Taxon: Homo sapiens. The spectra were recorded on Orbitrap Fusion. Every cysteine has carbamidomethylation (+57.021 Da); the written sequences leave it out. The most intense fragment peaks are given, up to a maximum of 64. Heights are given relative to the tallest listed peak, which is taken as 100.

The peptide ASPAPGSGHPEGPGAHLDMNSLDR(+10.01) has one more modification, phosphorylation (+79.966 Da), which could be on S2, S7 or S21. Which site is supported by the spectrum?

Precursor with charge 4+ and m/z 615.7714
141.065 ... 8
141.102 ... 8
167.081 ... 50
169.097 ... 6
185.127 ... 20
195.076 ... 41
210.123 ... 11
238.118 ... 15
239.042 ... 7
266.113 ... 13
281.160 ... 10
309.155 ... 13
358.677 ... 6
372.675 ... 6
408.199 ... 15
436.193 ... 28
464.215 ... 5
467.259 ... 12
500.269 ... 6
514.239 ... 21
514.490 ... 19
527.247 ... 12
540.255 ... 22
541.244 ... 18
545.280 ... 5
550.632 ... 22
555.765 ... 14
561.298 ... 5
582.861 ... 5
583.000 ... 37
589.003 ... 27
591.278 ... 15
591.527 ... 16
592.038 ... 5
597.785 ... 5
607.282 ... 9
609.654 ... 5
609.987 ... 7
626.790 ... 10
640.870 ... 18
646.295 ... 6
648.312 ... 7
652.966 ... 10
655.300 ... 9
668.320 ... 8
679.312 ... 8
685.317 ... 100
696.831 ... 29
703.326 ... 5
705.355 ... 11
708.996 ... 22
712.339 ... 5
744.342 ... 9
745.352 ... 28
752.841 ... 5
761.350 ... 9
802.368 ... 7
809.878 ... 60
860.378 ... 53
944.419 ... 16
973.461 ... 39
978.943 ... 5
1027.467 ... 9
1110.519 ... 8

The modification must be on S2, not on S7, to fit y19+++ at 652.966, y20+++ at 685.317 and y21+++ at 708.996. The observation of y20+++ at 685.317, y15++ at 809.878 and y7 at 860.378 is consistent with S2 and inconsistent with S21. Modification site S2, peptide AS(+79.97)PAPGSGHPEGPGAHLDMNSLDR(+10.01).

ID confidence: high
Fragment ions: 185.127 [y1 +R(+10.01)] | 500.269 [y4 +SLD] | 745.352 [y6 +MN] | 860.378 [y7 +D] | 973.461 [y8 +L] | 1110.519 [y9 +H] | 555.765 [y9++] | 591.278 [y10++ +A] | 668.320 [y12++ +PG] | 696.831 [y13++ +G] | 761.350 [y14++ +E] | 809.878 [y15++ +P] | 540.255 [y15+++] | 978.943 [y19++] | 652.966 [y19+++] | 1027.467 [y20++ +P] | 685.317 [y20+++] | 708.996 [y21+++ +A] | 239.042 [b2 +AS(+79.97)] | 752.841 [y14-NH3++] | 141.065 [b2-H3PO4] | 238.118 [b3-H3PO4] | 309.155 [b4-H3PO4] | 607.282 [b8-H3PO4] | 744.342 [b9-H3PO4] | 372.675 [b9-H3PO4++] | 626.790 [b15-H3PO4++] | 141.102 [internal PA-CO] | 169.097 [internal PA] | 436.193 [internal PGSGH]